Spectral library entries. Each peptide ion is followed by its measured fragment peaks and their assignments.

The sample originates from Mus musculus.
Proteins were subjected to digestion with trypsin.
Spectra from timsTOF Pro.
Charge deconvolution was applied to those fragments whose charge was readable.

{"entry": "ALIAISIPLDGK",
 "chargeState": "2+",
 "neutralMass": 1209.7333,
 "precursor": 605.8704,
 "mz": [216.099,291.079,366.278,367.230,369.245,438.272,445.725,478.224,482.326,488.237,529.290,531.306,575.723,579.353,597.731,608.314,629.344,642.379,682.452,724.373,729.411,755.365,756.275,773.452,777.901,782.372,804.392,835.408,841.427,842.498,843.487,913.520,914.538,1026.599],
 "y": [24,20,11,25,41,42,34,15,18,17,87,7,9,33,37,14,5,100,35,14,99,18,14,9,12,17,14,19,5,24,37,47,15,15],
 "label": ["","","","","b4","","","","b5","","y5","","","","","","","y6","b7","","y7","","","","","","","","","y8","","y9","","y10"]}
Posterior probability: 0.99